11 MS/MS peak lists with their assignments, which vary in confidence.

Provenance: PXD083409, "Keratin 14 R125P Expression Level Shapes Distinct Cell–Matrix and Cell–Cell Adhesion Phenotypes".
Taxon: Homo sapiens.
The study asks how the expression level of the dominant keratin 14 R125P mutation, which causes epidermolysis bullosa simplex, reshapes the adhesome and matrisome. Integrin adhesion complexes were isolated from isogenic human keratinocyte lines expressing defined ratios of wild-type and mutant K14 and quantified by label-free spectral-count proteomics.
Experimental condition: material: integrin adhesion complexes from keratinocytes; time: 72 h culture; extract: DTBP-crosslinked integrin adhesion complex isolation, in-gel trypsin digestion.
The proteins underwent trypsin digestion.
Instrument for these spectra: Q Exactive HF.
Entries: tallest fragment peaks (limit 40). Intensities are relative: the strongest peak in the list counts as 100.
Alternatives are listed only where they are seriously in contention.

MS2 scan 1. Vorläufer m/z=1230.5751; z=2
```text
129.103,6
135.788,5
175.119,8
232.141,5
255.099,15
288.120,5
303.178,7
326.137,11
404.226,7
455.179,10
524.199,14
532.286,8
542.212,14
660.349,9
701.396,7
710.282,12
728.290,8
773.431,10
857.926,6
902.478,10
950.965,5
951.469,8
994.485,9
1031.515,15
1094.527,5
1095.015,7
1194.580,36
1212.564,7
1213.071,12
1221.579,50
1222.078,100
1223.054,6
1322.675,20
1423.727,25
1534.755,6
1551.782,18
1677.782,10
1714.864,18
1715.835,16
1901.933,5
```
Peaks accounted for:
175.12	y1 +R
232.14	y2 +G
303.18	y3 +A
404.23	y4 +T
532.29	y5 +Q
660.35	y6 +Q
773.43	y7 +L
902.48	y8 +E
1031.52	y9 +E
1194.58	y10 +Y
1322.68	y11 +K
1423.73	y12 +T
1551.78	y13 +Q
857.93	y14^2 +Y
950.97	y15^2 +W
994.49	y16^2 +S
1094.53	y18^2 +AE
1534.76	y13-NH3
255.10	b2-H2O
326.14	b3-H2O
455.18	b4-H2O
542.21	b5-H2O
728.29	b6-H2O
1221.58	precursor-H2O^2
288.12	internal AES
951.47	y15^2 13C
1222.08	precursor-H2O^2 13C
Match: [Acetyl]-TEAESWYQTKYEELQQTAGR, very likely
Error: +4.7 ppm
Cleavages seen: 17 of 19
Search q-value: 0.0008
Neutral mass: 2459.136 Da

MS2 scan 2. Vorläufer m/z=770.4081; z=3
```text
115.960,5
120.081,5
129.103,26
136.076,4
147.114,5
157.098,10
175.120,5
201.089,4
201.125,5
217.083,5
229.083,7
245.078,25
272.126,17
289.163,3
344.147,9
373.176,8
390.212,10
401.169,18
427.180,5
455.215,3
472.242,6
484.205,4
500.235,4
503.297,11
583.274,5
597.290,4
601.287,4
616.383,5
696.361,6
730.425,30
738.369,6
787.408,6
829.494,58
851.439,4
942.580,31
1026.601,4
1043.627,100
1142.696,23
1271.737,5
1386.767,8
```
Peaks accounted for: no assignments
Match: unassigned
Neutral mass: 2308.202 Da

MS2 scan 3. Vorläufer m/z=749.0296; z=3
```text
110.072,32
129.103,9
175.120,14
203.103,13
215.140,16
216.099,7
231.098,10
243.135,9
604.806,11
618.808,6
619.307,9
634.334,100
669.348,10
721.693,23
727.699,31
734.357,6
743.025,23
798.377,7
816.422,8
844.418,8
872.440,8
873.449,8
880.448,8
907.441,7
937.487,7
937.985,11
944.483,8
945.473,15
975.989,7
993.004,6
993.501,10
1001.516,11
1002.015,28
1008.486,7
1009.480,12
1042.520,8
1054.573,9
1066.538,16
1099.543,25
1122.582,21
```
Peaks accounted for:
175.12	y1 +R
907.44	y7
1008.49	y8 +T
231.10	b2 +TE
1042.52	b9
1099.54	b10 +G
618.81	b11^2 +H
944.48	y8-CH4SO
203.10	a2
743.03	precursor-NH3^3
110.07	imm(H)
619.31	b11^2 13C
1009.48	y8 13C
Match: TEELNREVAGHTEQLQM[Oxidation]SR with an M+1 precursor, toss-up
Neutral mass: 2244.067 Da (M+1 peak)

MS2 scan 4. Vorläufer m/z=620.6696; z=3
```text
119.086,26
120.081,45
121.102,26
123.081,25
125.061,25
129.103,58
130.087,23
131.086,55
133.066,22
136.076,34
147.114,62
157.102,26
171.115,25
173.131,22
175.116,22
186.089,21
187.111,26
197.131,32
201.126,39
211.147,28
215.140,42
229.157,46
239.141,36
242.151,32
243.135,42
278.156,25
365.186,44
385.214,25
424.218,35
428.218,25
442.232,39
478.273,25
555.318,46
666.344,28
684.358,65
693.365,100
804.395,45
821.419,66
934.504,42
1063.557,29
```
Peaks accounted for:
147.11	y1 +K
278.16	y2 +M
365.19	y3 +S
478.27	y4 +L
693.37	y6 +SQ
821.42	y7 +Q
934.50	y8 +L
1063.56	y9 +E
385.21	b3 +[Acetyl]-TLQ
442.23	b4 +G
555.32	b5 +L
684.36	b6 +E
129.10	y1-H2O
130.09	y1-NH3
804.40	y7-NH3
239.14	b2-H2O
424.22	b4-H2O
666.34	b6-H2O
229.16	a2
171.12	internal GL
173.13	internal LS-CO
186.09	internal QG
201.13	internal LS
215.14	internal LE-CO
242.15	internal LQ
243.14	internal LE
428.22	internal QGLE
Match: [Acetyl]-TLQGLEIELQSQLSMK, toss-up; alternatively [Acetyl]-TIQGLEIELQSQLSMK, toss-up
The sequence fits with Ile and with Leu.
Neutral mass: 1858.987 Da

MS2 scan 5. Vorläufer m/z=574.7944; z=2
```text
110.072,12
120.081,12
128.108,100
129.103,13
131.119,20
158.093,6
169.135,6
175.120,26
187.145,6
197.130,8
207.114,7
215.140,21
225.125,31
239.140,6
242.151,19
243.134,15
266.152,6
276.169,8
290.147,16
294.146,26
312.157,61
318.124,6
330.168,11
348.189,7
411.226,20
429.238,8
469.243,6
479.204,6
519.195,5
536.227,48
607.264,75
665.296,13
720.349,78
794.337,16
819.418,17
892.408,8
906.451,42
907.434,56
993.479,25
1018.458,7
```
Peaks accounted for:
175.12	y1 +R
479.20	y4 +GSC[Carbamidomethyl]
536.23	y5 +G
607.26	y6 +A
720.35	y7 +L
819.42	y8 +V
906.45	y9 +S
993.48	y10 +S
243.13	b2 +[Acetyl]-IS
330.17	b3 +S
429.24	b4 +V
158.09	y1-NH3
318.12	y2-NH3
225.13	b2-H2O
312.16	b3-H2O
411.23	b4-H2O
128.11	a1
215.14	a2
242.15	internal LAG
Match: [Acetyl]-ISSVLAGGSC[Carbamidomethyl]R, very likely
Error: +7.6 ppm
Cleavages seen: 8 of 10
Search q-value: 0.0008
Neutral mass: 1147.574 Da

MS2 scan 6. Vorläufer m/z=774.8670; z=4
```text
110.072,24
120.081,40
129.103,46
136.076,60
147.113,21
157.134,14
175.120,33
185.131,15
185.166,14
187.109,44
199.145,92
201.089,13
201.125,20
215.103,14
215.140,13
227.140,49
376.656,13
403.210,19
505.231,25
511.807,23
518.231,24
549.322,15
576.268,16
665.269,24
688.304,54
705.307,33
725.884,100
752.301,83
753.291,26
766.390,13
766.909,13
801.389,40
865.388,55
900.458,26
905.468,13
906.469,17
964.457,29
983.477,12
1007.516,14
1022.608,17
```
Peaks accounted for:
175.12	y1 +R
403.21	y3 +NN
518.23	y4 +D
665.27	y5 +M[Oxidation]
752.30	y6 +S
376.66	y6^2
865.39	y7 +L
964.46	y8 +V
227.14	b2 +[Acetyl]-AL
505.23	b4 +YD
576.27	b5 +A
705.31	b6 +E
688.30	y6-CH4SO
801.39	y7-CH4SO
900.46	y8-CH4SO
199.15	a2
187.11	internal SV
201.09	internal AE
201.13	internal LS
110.07	imm(H)
136.08	imm(Y)
Match: [Acetyl]-ALYDAELSQMQTHISDTSVVLSM[Oxidation]DNNR, toss-up
Neutral mass: 3095.439 Da

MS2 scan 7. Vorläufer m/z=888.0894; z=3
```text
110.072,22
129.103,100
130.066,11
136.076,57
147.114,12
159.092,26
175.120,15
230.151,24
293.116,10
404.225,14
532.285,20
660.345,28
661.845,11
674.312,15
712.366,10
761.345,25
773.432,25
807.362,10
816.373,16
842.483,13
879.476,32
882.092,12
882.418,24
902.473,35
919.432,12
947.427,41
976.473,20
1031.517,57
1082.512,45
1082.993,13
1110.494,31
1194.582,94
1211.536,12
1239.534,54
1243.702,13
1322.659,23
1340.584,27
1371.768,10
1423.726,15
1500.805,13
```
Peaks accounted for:
175.12	y1 +R
404.23	y4 +TAG
532.29	y5 +Q
660.35	y6 +Q
773.43	y7 +L
902.47	y8 +E
1031.52	y9 +E
1194.58	y10 +Y
661.85	y11^2 +K
1423.73	y12 +T
712.37	y12^2
674.31	b6
761.35	b7 +S
947.43	b8 +W
1110.49	b9 +Y
1239.53	b10 +Q[Deamidated]
1340.58	b11 +T
816.37	b13^2 +KY
807.36	b13-H2O^2
919.43	a8
1211.54	a10
882.09	precursor-H2O^3
882.42	precursor-NH3^3
230.15	internal TK
293.12	internal YQ[Deamidated]
136.08	imm(Y)
159.09	imm(W)
Match: SRTEAESWYQ[Deamidated]TKYEELQQTAGR, near certain
Error: +5.9 ppm
Cleavages seen: 14 of 21
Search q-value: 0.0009
Neutral mass: 2661.246 Da

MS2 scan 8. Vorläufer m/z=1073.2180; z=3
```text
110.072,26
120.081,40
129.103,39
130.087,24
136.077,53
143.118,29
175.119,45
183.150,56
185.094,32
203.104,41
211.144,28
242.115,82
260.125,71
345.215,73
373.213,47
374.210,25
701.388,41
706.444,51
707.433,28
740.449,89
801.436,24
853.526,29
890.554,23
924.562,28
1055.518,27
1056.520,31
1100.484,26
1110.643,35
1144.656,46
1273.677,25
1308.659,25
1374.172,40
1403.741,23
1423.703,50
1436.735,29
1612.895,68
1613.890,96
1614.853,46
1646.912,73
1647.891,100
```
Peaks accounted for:
175.12	y1 +R
706.44	y6
890.55	y8 +AL
1110.64	y10 +GY
1612.90	y14
203.10	b2 +TT
260.13	b3 +G
373.21	b4 +I
345.22	y6-NH3^2
185.09	b2-H2O
242.12	b3-H2O
374.21	internal PIY
110.07	imm(H)
136.08	imm(Y)
1613.89	y14 13C
Match: TTGIVMDSGDGVTHIVPIYEGYALPHAILR with a sodium ion in place of a proton (+21.982 Da) (unlocalised), toss-up
Neutral mass: 3216.632 Da

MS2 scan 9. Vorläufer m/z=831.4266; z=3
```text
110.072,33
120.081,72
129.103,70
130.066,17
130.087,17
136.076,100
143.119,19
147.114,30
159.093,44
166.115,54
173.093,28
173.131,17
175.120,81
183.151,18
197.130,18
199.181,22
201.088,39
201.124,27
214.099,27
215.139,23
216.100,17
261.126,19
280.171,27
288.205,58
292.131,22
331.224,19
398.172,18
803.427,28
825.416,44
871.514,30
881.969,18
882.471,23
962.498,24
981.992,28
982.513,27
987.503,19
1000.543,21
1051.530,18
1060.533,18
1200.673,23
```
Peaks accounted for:
175.12	y1 +R
288.21	y2 +L
803.43	y7
825.42	y15^2
881.97	y16^2 +L
201.09	b2 +AE
398.17	b4-H2O
173.09	a2
882.47	y16^2 13C
Match: AEQSIAELSSSENTLKTEVADLR with an M+1 precursor, very likely
Cleavages seen: 6 of 22
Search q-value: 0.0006
Neutral mass: 2491.258 Da (M+1 peak)

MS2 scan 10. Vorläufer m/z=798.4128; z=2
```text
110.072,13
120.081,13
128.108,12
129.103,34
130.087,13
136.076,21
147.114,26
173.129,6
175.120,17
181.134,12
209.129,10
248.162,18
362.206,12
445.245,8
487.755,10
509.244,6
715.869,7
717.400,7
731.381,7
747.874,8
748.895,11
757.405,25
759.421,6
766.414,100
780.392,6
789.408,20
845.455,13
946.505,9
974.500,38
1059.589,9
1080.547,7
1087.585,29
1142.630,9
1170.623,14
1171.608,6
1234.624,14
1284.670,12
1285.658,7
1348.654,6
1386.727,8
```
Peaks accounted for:
147.11	y1 +K
248.16	y2 +T
362.21	y3 +N
509.24	y4 +M[Oxidation]
717.40	b5
845.46	b6 +Q
974.50	b7 +E
487.76	b7^2
1087.59	b8 +L
1234.62	b9 +M[Oxidation]
1348.65	b10 +N
129.10	y1-H2O
130.09	y1-NH3
445.25	y4-CH4SO
1170.62	b9-CH4SO
1284.67	b10-CH4SO
128.11	a1
946.51	a7
1059.59	a8
766.41	precursor-CH4SO^2
789.41	precursor-H2O^2
136.08	imm(Y)
Match: [Acetyl]-LLREYQELM[Oxidation]NTK, likely
Neutral mass: 1594.811 Da

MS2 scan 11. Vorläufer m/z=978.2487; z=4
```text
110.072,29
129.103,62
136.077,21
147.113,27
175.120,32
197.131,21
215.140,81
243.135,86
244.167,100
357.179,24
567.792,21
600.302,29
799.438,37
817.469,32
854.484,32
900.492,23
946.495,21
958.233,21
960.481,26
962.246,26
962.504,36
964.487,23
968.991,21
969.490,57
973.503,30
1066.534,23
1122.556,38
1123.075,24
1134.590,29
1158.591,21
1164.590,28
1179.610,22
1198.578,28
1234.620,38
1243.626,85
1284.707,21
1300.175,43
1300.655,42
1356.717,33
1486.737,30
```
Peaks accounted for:
147.11	y1 +K
244.17	y2 +P
817.47	y7
1198.58	y10 +SMM[Dioxidation]
243.14	b2 +EI
799.44	b7
1164.59	b10 +LHD
1243.63	b23^2
1300.18	b24^2 +I
1356.72	b25^2 +L
129.10	y1-H2O
1234.62	b23-H2O^2
215.14	a2
962.25	precursor-CH4SO^4
357.18	internal IQD
110.07	imm(H)
962.50	precursor-CH4SO^4 13C
Match: EIIQDVTLHDLDVANARPQGGQDILSMM[Dioxidation]GQLM[Oxidation]KPK, long shot; alternatively EIIQDVTLHDLDVANARPQGGQDILSM[Oxidation]MGQLM[Dioxidation]KPK, long shot; alternatively EIIQDVTLHDLDVANARPQGGQDILSM[Oxidation]M[Dioxidation]GQLMKPK, long shot
The site of the modification is ambiguous.
Neutral mass: 3908.966 Da